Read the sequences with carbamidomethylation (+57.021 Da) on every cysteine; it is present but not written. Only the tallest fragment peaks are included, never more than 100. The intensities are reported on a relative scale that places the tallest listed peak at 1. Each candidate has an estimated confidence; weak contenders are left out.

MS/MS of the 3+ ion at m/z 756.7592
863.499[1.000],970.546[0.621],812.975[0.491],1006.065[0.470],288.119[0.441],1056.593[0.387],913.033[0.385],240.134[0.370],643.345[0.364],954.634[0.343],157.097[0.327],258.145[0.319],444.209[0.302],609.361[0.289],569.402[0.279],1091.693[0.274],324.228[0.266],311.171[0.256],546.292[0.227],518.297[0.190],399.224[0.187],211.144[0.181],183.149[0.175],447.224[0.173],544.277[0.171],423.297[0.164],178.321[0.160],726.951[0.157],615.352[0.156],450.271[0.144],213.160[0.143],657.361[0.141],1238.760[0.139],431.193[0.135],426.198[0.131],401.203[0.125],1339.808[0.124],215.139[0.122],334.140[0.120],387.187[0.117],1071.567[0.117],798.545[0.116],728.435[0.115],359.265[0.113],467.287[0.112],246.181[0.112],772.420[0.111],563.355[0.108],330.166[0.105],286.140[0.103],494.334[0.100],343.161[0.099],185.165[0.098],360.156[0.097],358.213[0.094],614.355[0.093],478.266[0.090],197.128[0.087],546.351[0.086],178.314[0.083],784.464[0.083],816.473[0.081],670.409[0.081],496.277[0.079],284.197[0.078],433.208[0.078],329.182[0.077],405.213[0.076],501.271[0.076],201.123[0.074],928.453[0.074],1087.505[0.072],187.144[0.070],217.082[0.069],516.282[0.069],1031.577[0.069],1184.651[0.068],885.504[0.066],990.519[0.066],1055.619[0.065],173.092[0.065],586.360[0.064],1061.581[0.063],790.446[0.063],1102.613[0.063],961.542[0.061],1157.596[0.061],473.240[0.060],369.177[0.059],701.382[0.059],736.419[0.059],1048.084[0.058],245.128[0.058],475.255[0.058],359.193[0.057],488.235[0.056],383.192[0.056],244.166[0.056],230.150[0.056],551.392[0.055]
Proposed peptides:
1. [Carbamyl]-LTADVTGDLTFHGVTKPILVK (likely)
Observed mass: 2267.256 Da
Labelled peaks:
246.181,y2 +VK
359.265,y3 +L
569.402,y5 +PI
798.545,y7 +TK
954.634,y9 +GV
1091.693,y10 +H
546.351,y10^2+
1238.760,y11 +F
1339.808,y12 +T
670.409,y12^2+
726.951,y13^2+ +L
784.464,y14^2+ +D
812.975,y15^2+ +G
863.499,y16^2+ +T
913.033,y17^2+ +V
970.546,y18^2+ +D
1006.065,y19^2+ +A
1056.593,y20^2+ +T
157.097,b1 +[Carbamyl]-L
258.145,b2 +T
329.182,b3 +A
444.209,b4 +D
1061.581,b20^2+
961.542,y18-H2O^2+
1048.084,y20-NH3^2+
240.134,b2-H2O
311.171,b3-H2O
426.198,b4-H2O
230.150,a2
173.092,int. TA
183.149,int. PI-CO
185.165,int. LV-CO
187.144,int. LT-CO
197.128,int. LT-H2O
201.123,int. VT
211.144,int. PI
213.160,int. LV
215.139,int. LT
286.140,int. ADV
288.119,int. TAD
324.228,int. PIL
330.166,int. DLT
387.187,int. TADV
423.297,int. PILV

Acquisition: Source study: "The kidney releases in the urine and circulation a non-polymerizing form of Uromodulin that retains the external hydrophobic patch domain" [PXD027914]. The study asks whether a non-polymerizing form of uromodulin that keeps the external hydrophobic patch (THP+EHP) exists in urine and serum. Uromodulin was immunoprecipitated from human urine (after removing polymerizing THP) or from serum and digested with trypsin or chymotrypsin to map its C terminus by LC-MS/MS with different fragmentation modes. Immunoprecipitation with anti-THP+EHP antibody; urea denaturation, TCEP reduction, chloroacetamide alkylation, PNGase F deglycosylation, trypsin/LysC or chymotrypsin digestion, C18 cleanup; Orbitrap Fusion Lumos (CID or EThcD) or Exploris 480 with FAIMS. Sample conditions: organism: Homo sapiens; method: Orbitrap Fusion Lumos, trypsin digest, EThcD. Cleavage enzyme: trypsin. Note that fragmentation was by HCD.